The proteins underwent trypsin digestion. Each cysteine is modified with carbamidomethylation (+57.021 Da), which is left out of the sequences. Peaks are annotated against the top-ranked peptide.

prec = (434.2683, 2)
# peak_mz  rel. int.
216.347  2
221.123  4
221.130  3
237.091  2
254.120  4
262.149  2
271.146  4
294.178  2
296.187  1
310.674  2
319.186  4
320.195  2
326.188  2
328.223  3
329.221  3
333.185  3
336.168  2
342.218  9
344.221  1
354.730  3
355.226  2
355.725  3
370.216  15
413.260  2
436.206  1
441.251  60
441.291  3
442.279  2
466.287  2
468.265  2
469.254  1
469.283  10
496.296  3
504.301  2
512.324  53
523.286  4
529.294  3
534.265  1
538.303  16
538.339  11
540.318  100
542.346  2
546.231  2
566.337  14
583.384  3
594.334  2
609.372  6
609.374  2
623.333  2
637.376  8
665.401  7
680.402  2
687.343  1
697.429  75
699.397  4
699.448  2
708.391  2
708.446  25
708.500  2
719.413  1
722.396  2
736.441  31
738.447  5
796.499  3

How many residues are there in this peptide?
8 residues.

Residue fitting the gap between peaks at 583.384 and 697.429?
The interval measures 114.045 and matches asparagine (N), residue mass 114.043.

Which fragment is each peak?
221.130 [b4 2+], 262.149 [b5-NH3 2+], 271.146 [int NR], 310.674 [b6-NH3 2+], 319.186 [b6 2+], 328.223 [y3], 370.216 [int VNR], 413.260 [a4], 441.251 [b4], 469.283 [int VNRV], 512.324 [a5], 523.286 [b5-NH3], 540.318 [b5], 583.384 [y5], 609.374 [a6], 637.376 [b6], 680.402 [y6-NH3], 697.429 [y6], 708.446 [a7], 719.413 [b7-NH3], 736.441 [b7], 796.499 [y7]

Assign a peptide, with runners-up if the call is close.
AVNRVPVL [0.99]

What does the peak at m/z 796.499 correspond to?
m/z 796.499 is assigned as y7, that is, the last 7 residues (VNRVPVL), charge 1+.